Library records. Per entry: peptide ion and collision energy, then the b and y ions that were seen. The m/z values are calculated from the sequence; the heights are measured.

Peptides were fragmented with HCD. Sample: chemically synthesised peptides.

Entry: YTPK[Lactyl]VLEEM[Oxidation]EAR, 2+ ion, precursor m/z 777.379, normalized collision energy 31
(175.119 8) y1
(246.156 4) y2
(265.118 15) b2
(362.171 1) b3
(375.199 1) y3
(522.234 8) y4
(562.287 2) b4
(596.798 2) y9^2
(645.324 100) y10^2
(651.277 10) y5
(661.356 1) b5
(695.848 3) y11^2
(774.440 1) b6
(780.319 18) y6
(893.403 44) y7
(903.482 2) b7
(992.472 41) y8
(1192.588 11) y9
(1289.641 37) y10
(1390.688 1) y11

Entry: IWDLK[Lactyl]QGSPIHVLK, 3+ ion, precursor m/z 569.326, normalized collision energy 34
(147.113 36) y1
(260.197 31) y2
(300.171 37) b2
(353.734 20) y6^2
(359.265 18) y3
(415.198 72) b3
(457.243 4) b7^2
(496.324 53) y4
(528.282 15) b4
(589.848 17) y10^2
(609.408 12) y5
(646.390 11) y11^2
(703.904 4) y12^2
(706.461 83) y6
(728.398 8) b5
(793.493 20) y7
(796.943 10) y13^2
(850.515 100) y8
(978.573 42) y9
(1178.689 19) y10
(1291.773 5) y11

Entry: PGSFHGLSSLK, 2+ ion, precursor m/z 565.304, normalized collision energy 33
(147.113 9) y1
(155.081 4) b2
(242.114 8) b3
(260.197 2) y2
(347.229 1) y3
(434.261 29) y4
(547.345 10) y5
(604.366 100) y6

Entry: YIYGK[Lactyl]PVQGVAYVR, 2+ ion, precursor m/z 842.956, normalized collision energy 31
(175.119 14) y1
(274.187 2) y2
(277.155 18) b2
(437.251 2) y3
(440.218 7) b3
(446.256 1) y8^2
(494.782 5) y9^2
(497.239 1) b4
(508.288 3) y4
(511.271 1) b8^2
(539.782 1) b9^2
(594.840 1) y10^2
(607.356 1) y5
(664.378 6) y6
(697.356 1) b5
(704.883 1) y12^2
(706.366 1) b12^2
(792.436 11) y7
(794.408 1) b6
(891.505 3) y8
(893.477 3) b7
(988.557 100) y9
(1021.535 1) b8
(1078.557 1) b9
(1188.674 2) y10
(1245.695 19) y11
(1408.758 10) y12

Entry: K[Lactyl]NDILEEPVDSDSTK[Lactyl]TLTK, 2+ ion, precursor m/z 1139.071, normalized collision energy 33
(147.113 42) y1
(248.160 100) y2
(315.166 26) b2
(361.245 83) y3
(430.193 44) b3
(543.277 16) b4
(656.361 8) b5
(914.447 16) b7

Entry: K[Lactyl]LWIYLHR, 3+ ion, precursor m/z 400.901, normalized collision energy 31
(156.593 14) y2^2
(175.119 100) y1
(213.135 2) y3^2
(250.647 8) b3^2
(294.666 2) y4^2
(312.178 56) y2
(314.207 35) b2
(425.262 58) y3
(444.248 20) y6^2
(500.287 30) b3
(500.790 3) y7^2
(588.325 97) y4
(613.371 30) b4
(701.409 29) y5
(887.489 10) y6

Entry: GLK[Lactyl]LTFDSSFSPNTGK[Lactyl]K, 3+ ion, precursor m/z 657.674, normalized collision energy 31
(147.113 32) y1
(171.113 29) b2
(293.184 1) b5^2
(310.174 2) y5^2
(347.229 17) y2
(358.701 67) y6^2
(366.718 4) b6^2
(371.229 96) b3
(402.217 15) y7^2
(404.250 28) y3
(424.232 8) b7^2
(475.751 1) y8^2
(484.313 19) b4
(505.298 17) y4
(511.264 6) b9^2
(562.783 4) y10^2
(584.798 2) b10^2
(585.361 22) b5
(619.341 22) y5
(716.394 95) y6
(732.429 10) b6
(803.426 100) y7
(812.896 9) b15^2
(847.456 8) b7
(934.488 1) b8
(950.494 26) y8
(1037.526 11) y9
(1124.558 4) y10
(1239.585 1) y11

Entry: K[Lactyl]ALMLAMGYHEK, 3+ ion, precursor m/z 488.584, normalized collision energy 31
(147.113 41) y1
(207.111 14) y3^2
(258.646 2) b4^2
(272.160 31) b2
(276.155 21) y2
(288.642 5) y4^2
(317.153 21) y5^2
(382.673 17) y6^2
(385.245 88) b3
(413.214 46) y3
(416.227 2) b7^2
(474.734 1) y8^2
(516.285 58) b4
(526.269 4) b9^2
(540.254 7) y9^2
(576.278 15) y4
(596.796 4) y10^2
(629.369 23) b5
(632.315 6) y11^2
(633.299 100) y5
(700.406 10) b6
(764.340 60) y6
(831.447 2) b7
(835.377 31) y7
(888.468 2) b8
(948.461 21) y8
(1079.501 1) y9

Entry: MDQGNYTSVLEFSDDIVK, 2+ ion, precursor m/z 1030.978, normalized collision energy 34
(147.113 100) y1
(359.265 12) y3
(375.133 14) b3
(474.292 16) y4
(676.351 22) y6
(823.420 28) y7
(952.462 32) y8
(965.457 14) y17^2
(1065.546 25) y9
(1251.647 29) y11
(1352.694 27) y12

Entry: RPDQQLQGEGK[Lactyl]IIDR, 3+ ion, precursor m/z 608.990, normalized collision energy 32
(175.119 100) y1
(249.127 3) b4^2
(254.161 4) b2
(290.146 35) y2
(369.188 4) b3
(369.698 1) b6^2
(387.229 1) y6^2
(403.230 9) y3
(451.751 1) y7^2
(462.238 1) b8^2
(497.247 10) b4
(516.314 20) y4
(526.760 2) b9^2
(544.291 7) y9^2
(625.305 2) b5
(716.430 4) y5
(738.389 4) b6
(768.412 2) b13^2
(773.452 17) y6
(902.494 2) y7
(959.516 25) y8
(1087.574 5) y9

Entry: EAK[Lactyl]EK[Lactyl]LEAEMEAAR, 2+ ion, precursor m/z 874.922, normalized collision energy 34
(175.119 42) y1
(201.087 5) b2
(246.156 7) y2
(317.193 19) y3
(401.203 45) b3
(446.236 11) y4
(530.246 4) b4
(577.276 31) y5
(706.319 21) y6
(777.356 61) y7
(810.401 2) y13^2
(906.399 87) y8
(1019.483 100) y9
(1219.599 70) y10
(1348.641 65) y11
(1548.757 3) y12